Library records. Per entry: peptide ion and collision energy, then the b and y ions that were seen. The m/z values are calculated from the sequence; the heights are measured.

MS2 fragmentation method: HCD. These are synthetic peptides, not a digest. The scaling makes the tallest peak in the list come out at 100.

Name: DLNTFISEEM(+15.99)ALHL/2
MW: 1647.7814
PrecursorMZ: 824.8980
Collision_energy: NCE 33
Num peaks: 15
132.102 17 y1
229.118 57 b2
269.161 97 y2
343.161 43 b3
382.245 20 y3
444.209 44 b4
453.282 17 y4
591.277 14 b5
600.317 16 y5
729.360 18 y6
858.403 17 y7
945.435 100 y8
1058.519 55 y9
1205.587 28 y10
1306.635 6 y11

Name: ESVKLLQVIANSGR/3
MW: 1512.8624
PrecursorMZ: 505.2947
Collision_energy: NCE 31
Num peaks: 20
175.119 2 y1
232.140 2 y2
309.172 4 y6²⁺
319.172 6 y3
399.740 3 b7²⁺
433.215 31 y4
444.245 1 b4
449.274 2 b8²⁺
504.252 100 y5
557.329 3 b5
599.867 1 y11²⁺
617.337 49 y6
649.401 1 y12²⁺
670.413 4 b6
692.917 1 y13²⁺
716.405 19 y7
798.472 14 b7
844.464 2 y8
897.540 13 b8
957.548 1 y9

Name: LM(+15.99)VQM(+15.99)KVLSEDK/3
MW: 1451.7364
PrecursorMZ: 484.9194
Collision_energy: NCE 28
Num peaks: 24
147.113 14 y1
261.127 28 b2
262.140 28 y2
296.153 1 y5²⁺
345.687 1 y6²⁺
360.195 6 b3
382.196 8 b6²⁺
391.182 3 y3
431.730 7 b7²⁺
478.214 33 y4
483.252 7 y8²⁺
488.254 6 b4
547.282 9 y9²⁺
591.298 52 y5
596.309 1 b10²⁺
596.816 100 y10²⁺
635.289 4 b5
670.333 62 y11²⁺
690.367 23 y6
763.384 5 b6
818.462 6 y7
862.453 4 b7
965.497 7 y8
1093.556 1 y9

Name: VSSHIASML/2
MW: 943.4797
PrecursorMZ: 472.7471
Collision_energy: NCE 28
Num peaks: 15
132.102 100 y1
187.108 6 b2
263.142 22 y2
298.164 1 b6²⁺
341.680 8 b7²⁺
350.174 3 y3
407.200 2 b8²⁺
411.199 18 b4
524.283 30 b5
595.320 36 b6
671.354 2 y6
682.352 87 b7
758.387 7 y7
813.392 41 b8
845.419 16 y8

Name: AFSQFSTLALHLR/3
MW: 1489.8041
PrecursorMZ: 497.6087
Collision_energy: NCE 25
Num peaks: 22
175.119 7 y1
213.135 2 y3²⁺
219.113 25 b2
269.677 2 y4²⁺
288.203 5 y2
305.195 4 y5²⁺
306.145 4 b3
361.737 2 y6²⁺
412.261 7 y7²⁺
425.262 14 y3
434.203 2 b4
455.777 11 y8²⁺
529.311 40 y9²⁺
538.346 14 y4
593.341 7 y10²⁺
609.383 21 y5
636.857 100 y11²⁺
710.391 5 y12²⁺
722.467 9 y6
823.515 8 y7
910.547 19 y8
1057.615 21 y9

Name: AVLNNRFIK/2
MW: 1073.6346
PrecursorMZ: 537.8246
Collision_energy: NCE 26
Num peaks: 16
147.113 47 y1
171.113 44 b2
260.197 10 y2
284.197 6 b3
334.696 5 b6²⁺
396.230 11 y6²⁺
408.230 9 b7²⁺
452.772 100 y7²⁺
502.306 25 y8²⁺
563.366 4 y4
668.384 8 b6
677.409 16 y5
791.452 58 y6
815.452 32 b7
904.536 90 y7
928.536 56 b8

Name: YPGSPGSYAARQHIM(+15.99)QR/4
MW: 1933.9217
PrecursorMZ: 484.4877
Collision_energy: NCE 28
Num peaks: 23
175.119 5 y1
261.123 7 b2
282.152 3 y4²⁺
405.177 4 b4
430.556 4 y10³⁺
450.213 5 y3
459.567 2 y11³⁺
478.574 6 y12³⁺
492.761 1 y7²⁺
510.925 100 y13³⁺
528.280 9 y8²⁺
539.935 13 y14³⁺
558.943 9 y15³⁺
563.297 4 y4
563.799 18 y9²⁺
591.293 37 y16³⁺
645.330 13 y10²⁺
686.823 3 b13²⁺
688.846 11 y11²⁺
717.357 22 y12²⁺
765.883 31 y13²⁺
809.399 7 y14²⁺
837.910 12 y15²⁺

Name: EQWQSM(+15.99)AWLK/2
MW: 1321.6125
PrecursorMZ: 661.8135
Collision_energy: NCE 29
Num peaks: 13
147.113 34 y1
258.108 53 b2
260.197 38 y2
440.223 2 y7²⁺
444.188 6 b3
446.276 19 y3
517.313 24 y4
533.263 20 y8²⁺
572.246 2 b4
664.349 18 y5
751.381 100 y6
879.439 56 y7
1065.519 80 y8

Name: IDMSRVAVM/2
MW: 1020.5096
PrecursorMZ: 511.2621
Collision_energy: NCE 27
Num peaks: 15
150.058 66 y1
229.118 45 b2
249.127 30 y2
351.684 6 b6²⁺
387.202 19 b7²⁺
397.207 2 y7²⁺
436.737 4 b8²⁺
575.333 5 y5
603.292 6 b5
662.365 31 y6
702.360 12 b6
773.397 80 b7
793.406 94 y7
872.466 60 b8
908.433 100 y8

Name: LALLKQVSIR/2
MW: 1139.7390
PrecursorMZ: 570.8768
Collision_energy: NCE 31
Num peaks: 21
175.119 12 y1
185.128 44 b2
288.203 3 y2
298.213 66 b3
365.732 21 y6²⁺
375.235 15 y3
411.297 8 b4
422.274 21 y7²⁺
474.303 23 y4
478.816 57 y8²⁺
514.335 51 y9²⁺
539.392 2 b5
602.362 84 y5
667.450 6 b6
730.457 100 y6
766.519 3 b7
843.541 57 y7
853.551 2 b8
956.625 25 y8
966.635 1 b9
1027.662 5 y9